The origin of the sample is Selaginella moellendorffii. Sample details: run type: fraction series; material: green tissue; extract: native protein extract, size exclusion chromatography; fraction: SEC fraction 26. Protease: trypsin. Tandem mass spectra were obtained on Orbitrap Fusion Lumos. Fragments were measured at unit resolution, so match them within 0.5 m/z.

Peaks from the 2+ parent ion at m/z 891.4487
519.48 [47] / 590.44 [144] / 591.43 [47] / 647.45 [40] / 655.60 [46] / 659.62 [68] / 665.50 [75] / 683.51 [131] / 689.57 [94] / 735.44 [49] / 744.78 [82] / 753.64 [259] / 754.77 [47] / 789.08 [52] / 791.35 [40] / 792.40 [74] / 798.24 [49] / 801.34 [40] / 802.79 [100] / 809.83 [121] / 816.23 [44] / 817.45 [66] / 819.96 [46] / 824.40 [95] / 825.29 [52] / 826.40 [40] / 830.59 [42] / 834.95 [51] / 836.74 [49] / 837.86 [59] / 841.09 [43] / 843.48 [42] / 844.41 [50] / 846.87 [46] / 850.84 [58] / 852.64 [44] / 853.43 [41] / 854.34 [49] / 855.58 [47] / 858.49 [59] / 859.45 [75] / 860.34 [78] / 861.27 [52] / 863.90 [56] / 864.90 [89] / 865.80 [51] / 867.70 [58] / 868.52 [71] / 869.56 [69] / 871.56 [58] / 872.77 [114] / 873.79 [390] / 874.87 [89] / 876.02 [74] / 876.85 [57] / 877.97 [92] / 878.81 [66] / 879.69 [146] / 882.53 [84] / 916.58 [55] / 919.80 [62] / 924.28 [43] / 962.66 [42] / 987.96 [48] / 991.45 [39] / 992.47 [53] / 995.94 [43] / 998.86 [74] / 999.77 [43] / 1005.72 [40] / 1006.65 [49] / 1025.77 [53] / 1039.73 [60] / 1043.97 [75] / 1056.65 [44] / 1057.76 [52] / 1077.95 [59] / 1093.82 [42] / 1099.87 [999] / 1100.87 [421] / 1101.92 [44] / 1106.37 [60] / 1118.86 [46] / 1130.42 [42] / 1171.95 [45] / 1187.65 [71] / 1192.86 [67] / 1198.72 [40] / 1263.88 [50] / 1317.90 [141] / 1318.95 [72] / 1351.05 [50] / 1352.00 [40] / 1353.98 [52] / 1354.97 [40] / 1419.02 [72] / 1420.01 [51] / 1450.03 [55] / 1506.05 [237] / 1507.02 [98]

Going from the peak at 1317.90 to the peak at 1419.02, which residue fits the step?
The distance between the peaks is 101.12, which fits the residue mass of threonine (T), 101.05.

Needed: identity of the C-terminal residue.
K, lysine.

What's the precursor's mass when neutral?
Multiplying (m/z − 1.00728) by 2 gives a neutral mass of 1780.883 Da.

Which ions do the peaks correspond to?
{"y3 +WWK": 519.48, "y4 +A": 590.44, "y5 +V": 689.57, "y6 +L": 802.79, "y7 +A": 873.79, "y9 +PE": 1099.87, "y10 +W[+31.9898]": 1317.90, "y11 +T": 1419.02, "y12 +S": 1506.05, "y12 2+": 753.64, "b5": 683.51, "b9": 1093.82, "b10 +V": 1192.86, "b11 +A": 1263.88, "b12 +W": 1450.03, "y12-H2O 2+": 744.78, "b5-H2O": 665.50, "b8-H2O": 962.66, "a5": 655.60, "precursor-H2O 2+": 882.53, "y4 M+1": 591.43, "y7 M+1": 874.87, "y9 M+1": 1100.87, "y10 M+1": 1318.95, "y11 M+1": 1420.01, "y12 M+1": 1507.02}

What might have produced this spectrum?
1. YLSTW[+31.9898]PEALVAWWK 90%

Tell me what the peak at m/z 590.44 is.
The annotation at m/z 590.44 is y4, which stands for the last 4 residues (AWWK), charge 1+.